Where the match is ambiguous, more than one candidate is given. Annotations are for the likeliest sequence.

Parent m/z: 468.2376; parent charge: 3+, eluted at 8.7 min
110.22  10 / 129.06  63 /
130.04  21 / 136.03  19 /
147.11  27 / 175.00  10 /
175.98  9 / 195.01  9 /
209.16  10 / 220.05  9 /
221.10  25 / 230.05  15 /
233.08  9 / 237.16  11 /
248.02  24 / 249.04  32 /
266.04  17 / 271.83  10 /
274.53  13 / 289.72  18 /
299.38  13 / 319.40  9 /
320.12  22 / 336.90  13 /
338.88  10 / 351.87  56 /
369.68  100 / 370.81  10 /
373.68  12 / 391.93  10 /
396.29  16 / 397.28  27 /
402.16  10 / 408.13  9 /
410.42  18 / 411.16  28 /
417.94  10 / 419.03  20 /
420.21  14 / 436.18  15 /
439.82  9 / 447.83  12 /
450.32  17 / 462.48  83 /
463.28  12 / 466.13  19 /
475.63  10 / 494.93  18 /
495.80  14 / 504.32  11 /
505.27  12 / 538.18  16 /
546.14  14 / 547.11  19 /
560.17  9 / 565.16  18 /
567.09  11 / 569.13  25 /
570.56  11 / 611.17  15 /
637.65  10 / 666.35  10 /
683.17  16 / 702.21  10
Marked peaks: 147.11 [y1 +K]; 248.02 [y2 +T]; 466.13 [y4 +SM]; 565.16 [y5 +V]; 702.21 [y6 +H]; 351.87 [y6^2]; 266.04 [b2 +QH]; 436.18 [b4 +AV]; 129.06 [y1-H2O]; 230.05 [y2-H2O]; 249.04 [b2-NH3]; 462.48 [precursor-H2O^3]
Possible identities:
1. QHAVQHHVSMTK (99%)
Mods: none; Molecular formula: C59H95N21O17S; Precursor error: -1.8 ppm; Explained intensity: 32%; Cleavages seen: 7 of 11; Source protein: Relative of woc, isoform C (row, A0A0B4KER0); Location: 926-937; Measured neutral mass: 1401.691 Da; Residues the ladder does not order: Q1-H2, A3-V4, Q5-H6, S9-M10

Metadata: Species in the dataset: Drosophila melanogaster and Homo sapiens. Proteolytic enzyme: trypsin. Acquisition instrument: Orbitrap Fusion. Fragments were measured at unit resolution, so match them within 0.5 m/z.